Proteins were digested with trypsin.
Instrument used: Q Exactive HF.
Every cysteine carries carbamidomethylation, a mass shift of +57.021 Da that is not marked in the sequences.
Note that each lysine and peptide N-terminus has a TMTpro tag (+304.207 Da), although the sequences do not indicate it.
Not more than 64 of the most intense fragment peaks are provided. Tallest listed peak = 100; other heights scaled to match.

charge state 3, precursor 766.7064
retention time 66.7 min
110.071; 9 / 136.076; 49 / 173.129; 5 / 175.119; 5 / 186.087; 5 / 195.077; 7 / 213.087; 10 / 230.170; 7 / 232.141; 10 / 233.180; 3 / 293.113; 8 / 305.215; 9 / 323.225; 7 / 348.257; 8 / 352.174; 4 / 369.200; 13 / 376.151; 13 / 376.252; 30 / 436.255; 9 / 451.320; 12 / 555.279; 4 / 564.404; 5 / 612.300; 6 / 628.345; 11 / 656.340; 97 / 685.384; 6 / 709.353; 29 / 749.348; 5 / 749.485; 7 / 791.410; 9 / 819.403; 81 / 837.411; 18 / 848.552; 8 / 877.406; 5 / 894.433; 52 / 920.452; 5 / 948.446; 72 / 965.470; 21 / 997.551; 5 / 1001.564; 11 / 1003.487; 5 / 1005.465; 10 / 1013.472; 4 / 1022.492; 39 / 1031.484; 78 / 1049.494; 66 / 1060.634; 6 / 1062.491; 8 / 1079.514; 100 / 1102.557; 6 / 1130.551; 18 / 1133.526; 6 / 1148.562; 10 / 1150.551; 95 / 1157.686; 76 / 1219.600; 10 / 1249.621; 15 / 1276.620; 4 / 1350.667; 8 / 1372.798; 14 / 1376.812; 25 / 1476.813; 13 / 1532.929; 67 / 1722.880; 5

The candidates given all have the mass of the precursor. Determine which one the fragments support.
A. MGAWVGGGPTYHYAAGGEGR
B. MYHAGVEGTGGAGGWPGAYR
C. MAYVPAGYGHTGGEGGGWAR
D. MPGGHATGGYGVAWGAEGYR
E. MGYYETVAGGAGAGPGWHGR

(E)

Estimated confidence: secure, 99%
Peak identities: 110.071 is H immonium | 136.076 is Y immonium | 175.119 is y1+ | 186.087 is int(AGG) | 232.141 is y2+ | 293.113 is int(YE) | 305.215 is intact tag | 352.174 is y3-NH3+ | 369.200 is y3+ | 436.255 is b1+ | 555.279 is y4+ | 612.300 is y5+ | 628.345 is a3+ | 656.340 is b3+ | 709.353 is y6+ | 749.348 is y7-NH3+ | 791.410 is a4+ | 819.403 is b4+ | 837.411 is y8+ | 877.406 is y9-NH3+ | 894.433 is y9+ | 920.452 is a5+ | 948.446 is b5+ | 965.470 is y10+ | 1005.465 is y11-NH3+ | 1022.492 is y11+ | 1031.484 is b6-H2O+ | 1049.494 is b6+ | 1062.491 is b19++ | 1079.514 is y12+ | 1130.551 is b7-H2O+ | 1133.526 is y13-NH3+ | 1148.562 is b7+ | 1150.551 is y13+ | 1219.600 is b8+ | 1249.621 is y14+ | 1276.620 is b9+ | 1350.667 is y15+